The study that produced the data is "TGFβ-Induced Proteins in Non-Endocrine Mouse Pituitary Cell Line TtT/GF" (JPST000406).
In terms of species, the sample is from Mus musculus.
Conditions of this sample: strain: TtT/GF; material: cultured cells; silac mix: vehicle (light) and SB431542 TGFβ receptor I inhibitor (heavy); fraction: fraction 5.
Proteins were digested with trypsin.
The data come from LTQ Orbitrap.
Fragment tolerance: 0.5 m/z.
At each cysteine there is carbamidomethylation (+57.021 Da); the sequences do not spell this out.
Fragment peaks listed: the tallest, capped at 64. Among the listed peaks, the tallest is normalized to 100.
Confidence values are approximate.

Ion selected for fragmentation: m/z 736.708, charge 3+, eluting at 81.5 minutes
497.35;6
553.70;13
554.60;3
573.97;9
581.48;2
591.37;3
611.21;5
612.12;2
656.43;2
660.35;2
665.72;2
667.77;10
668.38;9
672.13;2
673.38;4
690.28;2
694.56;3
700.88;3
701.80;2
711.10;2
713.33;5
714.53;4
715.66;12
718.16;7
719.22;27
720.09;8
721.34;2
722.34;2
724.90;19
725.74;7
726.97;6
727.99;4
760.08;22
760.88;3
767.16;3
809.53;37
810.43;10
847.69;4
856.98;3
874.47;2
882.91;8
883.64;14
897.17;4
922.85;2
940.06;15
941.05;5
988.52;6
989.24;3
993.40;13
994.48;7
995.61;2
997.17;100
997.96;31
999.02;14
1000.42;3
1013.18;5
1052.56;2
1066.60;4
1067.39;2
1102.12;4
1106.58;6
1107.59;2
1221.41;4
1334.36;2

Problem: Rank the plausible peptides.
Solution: SQNNFVAILDLPEGEHQYK[Label:13C(6)]
ID confidence: very high

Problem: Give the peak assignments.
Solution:
m/z 993.40: y8
m/z 1106.58: y9
m/z 553.70: y9^2+
m/z 667.77: y11^2+
m/z 760.08: y13^2+
m/z 809.53: y14^2+
m/z 940.06: y16^2+
m/z 997.17: y17^2+
m/z 591.37: b5
m/z 690.28: b6
m/z 874.47: b8
m/z 715.66: y12-18^2+
m/z 882.91: b16^2+ or y15^2+
m/z 994.48: y8 isotope
m/z 1107.59: y9 isotope